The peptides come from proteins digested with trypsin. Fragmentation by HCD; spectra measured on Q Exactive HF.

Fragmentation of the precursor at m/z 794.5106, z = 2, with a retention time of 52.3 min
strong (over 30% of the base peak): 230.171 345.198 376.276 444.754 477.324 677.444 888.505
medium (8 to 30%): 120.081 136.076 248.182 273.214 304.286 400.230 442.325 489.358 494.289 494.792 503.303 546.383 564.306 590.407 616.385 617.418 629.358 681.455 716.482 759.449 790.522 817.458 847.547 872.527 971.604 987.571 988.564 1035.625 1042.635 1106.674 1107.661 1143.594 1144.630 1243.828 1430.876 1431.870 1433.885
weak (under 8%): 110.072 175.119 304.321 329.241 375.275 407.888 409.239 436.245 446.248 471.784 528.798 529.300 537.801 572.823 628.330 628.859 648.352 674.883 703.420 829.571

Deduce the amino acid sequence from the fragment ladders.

Since the precursor at m/z 794.5106 has charge 2+, its neutral mass is 1587.007 Da.

y ladder, read from the C-terminal end, beginning with water plus a proton (19.018):
y1 376.276: +357.258 = K(+229.16)
y2 489.358: +113.082 = L/I
y3 546.383: +57.025 = G
y4 617.418: +71.035 = A
y5 716.482: +99.064 = V
y6 829.571: +113.089 = L/I
y ion 1243.828: +414.257 = a gap of unknown composition
From the final y ion to the whole peptide (MH+): 344.19 = a gap consistent with D, after taking off the terminal +229.16

b-ion ladder, read starting at the N-terminus, from a single proton (1.007):
b1 345.198: +344.191 = a gap consistent with D, after taking off the terminal +229.16
b2 446.248: +101.050 = T
b ion 759.449: +313.201 = a gap of unknown composition
b ion 872.527: +113.078 = L/I
b ion 971.604: +99.077 = V
b ion 1042.635: +71.031 = A
Gap between the last b ion and the whole peptide (MH+, less water): 527.37 = a gap of unknown composition

That gives (344.191 Da)T(313.201 Da)LVAGLK(tmt); these steps do not settle the rest. Mass does not tell L from I, so L stands for either.

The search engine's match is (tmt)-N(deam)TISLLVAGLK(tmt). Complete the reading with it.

Gap 344.191 -> (tmt)-N(deam) (344.190)
Gap 313.201 -> ISL (313.200)
Peptide mass: 1587.001 Da (calculated).

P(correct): 99%
Peak labels:
y1 376.276
y2 489.358
y3 546.383
y4 617.418
y5 716.482
y6 829.571
y10 1243.828
b1 345.198
b2 446.248
b5 759.449
b6 872.527
b7 971.604
b8 1042.635
intact tag 230.171